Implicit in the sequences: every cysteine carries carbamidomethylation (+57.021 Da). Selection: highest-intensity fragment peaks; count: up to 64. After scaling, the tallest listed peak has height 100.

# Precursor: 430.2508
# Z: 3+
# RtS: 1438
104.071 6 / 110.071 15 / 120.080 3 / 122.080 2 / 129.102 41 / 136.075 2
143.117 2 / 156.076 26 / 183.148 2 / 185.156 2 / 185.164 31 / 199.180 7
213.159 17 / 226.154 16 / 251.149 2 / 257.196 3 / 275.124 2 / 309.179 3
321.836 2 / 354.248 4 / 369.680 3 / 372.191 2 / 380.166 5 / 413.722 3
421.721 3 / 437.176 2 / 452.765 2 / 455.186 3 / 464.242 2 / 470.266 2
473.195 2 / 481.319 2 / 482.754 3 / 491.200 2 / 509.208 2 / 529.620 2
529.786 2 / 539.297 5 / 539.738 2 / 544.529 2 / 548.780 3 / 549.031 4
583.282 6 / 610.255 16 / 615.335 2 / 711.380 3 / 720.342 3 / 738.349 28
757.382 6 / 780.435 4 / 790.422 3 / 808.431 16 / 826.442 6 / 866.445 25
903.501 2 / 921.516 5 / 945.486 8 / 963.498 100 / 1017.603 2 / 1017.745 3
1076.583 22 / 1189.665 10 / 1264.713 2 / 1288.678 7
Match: VLLPKKTESHH (confident, 99%)
PTMs: none
Monoisotopic mass: 1287.7299 Da
Precursor mass error: +0.5 ppm
Cleavages seen: 9 of 10
Neutral mass: 1287.731 Da
Order taken from the database: S9-H10
Fragment matches: 963.498 = y8; 185.164 = a2; 738.349 = y6; 156.076 = y1; 866.445 = y7; 1076.583 = y9; 213.159 = b2; 610.255 = y5; 226.154 = PK internal; 110.071 = imm(H); 1189.665 = y10; 945.486 = y8-H2O; 380.166 = y3; 354.248 = PKK internal; 720.342 = y6-H2O; 257.196 = KK internal; 455.186 = TESH internal; 369.680 = y6++; 275.124 = y2-H2O; 509.208 = y4; 321.836 = y8+++; 491.200 = y4-H2O; 529.786 = y9-H2O++

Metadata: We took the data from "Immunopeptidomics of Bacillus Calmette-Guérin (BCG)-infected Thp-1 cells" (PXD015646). Digestion: none; peptides measured without protease treatment. Source instrument: Orbitrap Fusion Lumos.